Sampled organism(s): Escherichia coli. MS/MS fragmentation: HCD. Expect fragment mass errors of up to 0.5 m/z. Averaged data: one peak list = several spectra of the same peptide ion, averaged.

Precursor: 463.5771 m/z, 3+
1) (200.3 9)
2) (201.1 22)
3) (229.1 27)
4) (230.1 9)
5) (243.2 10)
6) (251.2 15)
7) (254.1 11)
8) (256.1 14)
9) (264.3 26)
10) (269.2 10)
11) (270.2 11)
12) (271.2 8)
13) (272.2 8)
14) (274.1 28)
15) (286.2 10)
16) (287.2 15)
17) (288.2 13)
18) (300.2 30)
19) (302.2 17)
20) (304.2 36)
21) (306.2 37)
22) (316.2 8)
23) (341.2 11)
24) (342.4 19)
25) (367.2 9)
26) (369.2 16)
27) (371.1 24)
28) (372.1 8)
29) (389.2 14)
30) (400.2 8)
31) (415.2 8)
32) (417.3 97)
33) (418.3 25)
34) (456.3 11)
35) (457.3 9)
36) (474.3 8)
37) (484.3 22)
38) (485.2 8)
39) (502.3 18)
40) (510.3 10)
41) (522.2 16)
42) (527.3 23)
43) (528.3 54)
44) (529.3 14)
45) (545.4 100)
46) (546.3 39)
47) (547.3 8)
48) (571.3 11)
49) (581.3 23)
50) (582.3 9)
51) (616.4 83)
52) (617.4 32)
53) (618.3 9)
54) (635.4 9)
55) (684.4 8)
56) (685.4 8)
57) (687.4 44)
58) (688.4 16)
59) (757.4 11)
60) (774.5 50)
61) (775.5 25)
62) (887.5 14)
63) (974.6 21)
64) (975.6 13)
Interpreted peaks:
304.2  y2 +ER
417.3  y3 +L
545.4  y4 +Q
616.4  y5 +A
687.4  y6 +A
774.5  y7 +S
887.5  y8 +L
974.6  y9 +S
229.1  b2 +ID
415.2  b3 +W
502.3  b4 +S
286.2  y2-18
287.2  y2-17
400.2  y3-17
527.3  y4-18
484.3  b4-18
684.4  b6-18
418.3  y3 M+1
485.2  b4-18 M+1
546.3  y4 M+1
617.4  y5 M+1
688.4  y6 M+1
775.5  y7 M+1
975.6  y9 M+1
Matches:
1) IDWSLSAAQLER	99%
Source protein: Methionyl-tRNA formyltransferase (fmt, P23882) | Protein positions: 215-226 | Protein's organism: Escherichia coli | Stretches of unproven order: I1-D2, E11-R12